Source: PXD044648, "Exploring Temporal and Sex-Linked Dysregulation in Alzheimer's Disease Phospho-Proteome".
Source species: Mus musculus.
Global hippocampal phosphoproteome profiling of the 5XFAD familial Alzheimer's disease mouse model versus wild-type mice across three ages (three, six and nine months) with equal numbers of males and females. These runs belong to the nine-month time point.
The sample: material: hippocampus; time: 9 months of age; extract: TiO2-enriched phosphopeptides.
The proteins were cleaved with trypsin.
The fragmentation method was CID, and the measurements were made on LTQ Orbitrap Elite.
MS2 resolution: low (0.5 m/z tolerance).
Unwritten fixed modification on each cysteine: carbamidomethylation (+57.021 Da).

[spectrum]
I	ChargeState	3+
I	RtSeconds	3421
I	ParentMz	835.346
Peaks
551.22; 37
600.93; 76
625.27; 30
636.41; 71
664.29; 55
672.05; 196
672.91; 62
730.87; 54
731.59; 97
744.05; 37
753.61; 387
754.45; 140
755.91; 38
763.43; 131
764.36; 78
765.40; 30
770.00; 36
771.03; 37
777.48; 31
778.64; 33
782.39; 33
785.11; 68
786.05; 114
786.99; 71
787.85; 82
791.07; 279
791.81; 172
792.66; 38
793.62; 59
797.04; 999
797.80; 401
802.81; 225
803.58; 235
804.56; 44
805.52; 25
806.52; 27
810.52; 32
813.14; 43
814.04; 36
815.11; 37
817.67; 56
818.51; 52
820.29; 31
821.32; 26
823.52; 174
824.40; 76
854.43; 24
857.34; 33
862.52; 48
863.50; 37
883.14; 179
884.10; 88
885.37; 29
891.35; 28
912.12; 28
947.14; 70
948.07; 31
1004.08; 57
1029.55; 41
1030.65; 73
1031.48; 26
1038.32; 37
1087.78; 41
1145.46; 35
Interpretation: ESNS(ph)NQCVYAAHNSVVIDECK
Estimated confidence: medium, 70%
Close rivals: ES(ph)NSNQCVYAAHNSVVIDECK [very low, 30%]
Observed mass: 2503.016 Da
Interpreted peaks for the leading candidate:
y4	551.22
y5	664.29
y12^2	672.05
y13^2	753.61
y6	763.43
y6 iso1	764.36
y15^2 or b7-17	883.14